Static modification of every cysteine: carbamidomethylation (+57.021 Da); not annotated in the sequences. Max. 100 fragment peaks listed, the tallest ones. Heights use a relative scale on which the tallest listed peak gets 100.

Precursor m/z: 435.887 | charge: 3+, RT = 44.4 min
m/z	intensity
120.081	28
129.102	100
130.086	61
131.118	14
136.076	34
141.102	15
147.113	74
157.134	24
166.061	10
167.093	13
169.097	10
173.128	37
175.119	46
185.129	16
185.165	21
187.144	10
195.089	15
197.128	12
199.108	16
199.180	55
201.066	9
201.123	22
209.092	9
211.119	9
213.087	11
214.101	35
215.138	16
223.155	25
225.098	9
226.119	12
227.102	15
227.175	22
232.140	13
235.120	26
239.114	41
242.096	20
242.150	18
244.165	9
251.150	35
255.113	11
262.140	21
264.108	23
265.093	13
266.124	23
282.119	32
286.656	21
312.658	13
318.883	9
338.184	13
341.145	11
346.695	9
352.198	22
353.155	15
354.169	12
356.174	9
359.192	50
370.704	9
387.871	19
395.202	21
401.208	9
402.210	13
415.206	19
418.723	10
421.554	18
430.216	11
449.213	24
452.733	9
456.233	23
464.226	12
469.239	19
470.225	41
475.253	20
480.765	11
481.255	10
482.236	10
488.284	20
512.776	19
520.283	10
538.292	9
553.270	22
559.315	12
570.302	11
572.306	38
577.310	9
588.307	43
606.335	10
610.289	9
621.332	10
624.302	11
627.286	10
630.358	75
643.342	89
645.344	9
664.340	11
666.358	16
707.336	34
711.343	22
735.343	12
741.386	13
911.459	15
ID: [Carbamyl]-THLSLSHQPDK - 99%
Molecular formula: C55H88N18O19 | Calculated monoisotopic mass: 1304.6473 Da | Intensity explained: 35% | From protein: Monofunctional C1-tetrahydrofolate synthase, mitochondrial (MTHFD1L, Q6UB35) | Protein positions: 910-920 | Taxon: Homo sapiens | Residues the ladder does not order: H7-Q8
Explained peaks:
147.113  y1 +K
262.140  y2 +D
359.192  y3 +P
624.302  y5 +HQ
312.658  y5^2+
711.343  y6 +S
356.174  y6^2+
911.459  y8 +SL
456.233  y8^2+
512.776  y9^2+ +L
387.871  y10^3+ +H
282.119  b2 +[Carbamyl]-TH
395.202  b3 +L
482.236  b4 +S
129.102  y1-H2O
130.086  y1-NH3
469.239  y4-H2O
470.225  y4-NH3
235.120  y4-H2O^2+
572.306  y10-H2O^2+
264.108  b2-H2O
464.226  b4-H2O
577.310  b5-H2O
664.340  b6-H2O
401.208  b7-H2O^2+
430.216  prec-NH3^3+
338.184  int HLS
341.145  int QPD
353.155  int SHQ

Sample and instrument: The sample was taken from Homo sapiens. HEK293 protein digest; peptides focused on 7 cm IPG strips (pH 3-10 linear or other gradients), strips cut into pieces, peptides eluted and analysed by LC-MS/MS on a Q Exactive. Sample details: run type: fraction series; strain: HEK293; material: cells; dose: 250 µg peptide; fraction: 05. The proteins had been digested by trypsin. MS/MS fragmentation: HCD.